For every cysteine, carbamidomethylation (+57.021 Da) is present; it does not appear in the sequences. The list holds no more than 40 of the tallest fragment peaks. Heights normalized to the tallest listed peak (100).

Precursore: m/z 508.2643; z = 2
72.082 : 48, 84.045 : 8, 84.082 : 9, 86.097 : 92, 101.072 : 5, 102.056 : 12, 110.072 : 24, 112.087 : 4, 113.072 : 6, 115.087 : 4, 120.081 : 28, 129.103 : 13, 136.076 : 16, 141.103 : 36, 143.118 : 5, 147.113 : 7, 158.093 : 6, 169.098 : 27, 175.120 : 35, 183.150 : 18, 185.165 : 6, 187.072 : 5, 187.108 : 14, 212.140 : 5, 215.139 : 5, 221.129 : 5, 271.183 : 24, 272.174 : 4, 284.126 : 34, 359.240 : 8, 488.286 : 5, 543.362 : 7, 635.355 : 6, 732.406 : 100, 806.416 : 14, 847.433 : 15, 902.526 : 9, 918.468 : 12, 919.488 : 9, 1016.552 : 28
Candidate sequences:
#1 PADPFELAR (0.99)
Chemical formula: C46H70N12O14; Calculated mass: 1014.5134 Da; Share of listed intensity explained: 60%; Cleavages seen: 7 of 8; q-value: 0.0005; Protein match: D-glycero-beta-D-manno-heptose 1-phosphate adenylyltransferase (hldE, A0ABY3YXY9); Protein positions: 309-317; Measured neutral mass: 1014.514 Da; Stretches of unproven order: L7-A8
Ions assigned: y(1) at 175.120, y(3) at 359.240, y(4) at 488.286, y(5) at 635.355, y(6) at 732.406, y(7) at 847.433, y(8) at 918.468, b(2) at 169.098, b(3) at 284.126, y(1)-NH3 at 158.093, a(2) at 141.103, internal-AD at 187.072, imm E-H2O at 84.045, imm L/I at 86.097, imm E at 102.056, imm R-NH3 at 112.087, imm F at 120.081

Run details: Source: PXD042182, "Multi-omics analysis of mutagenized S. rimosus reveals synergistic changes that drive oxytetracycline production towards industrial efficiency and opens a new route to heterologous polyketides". The origin of the sample is Streptomyces rimosus subsp. rimosus. Sample details: material: cells. Protein cleavage by trypsin. Instrument used: Q Exactive HF. Note that fragments of known charge are reported as if singly charged.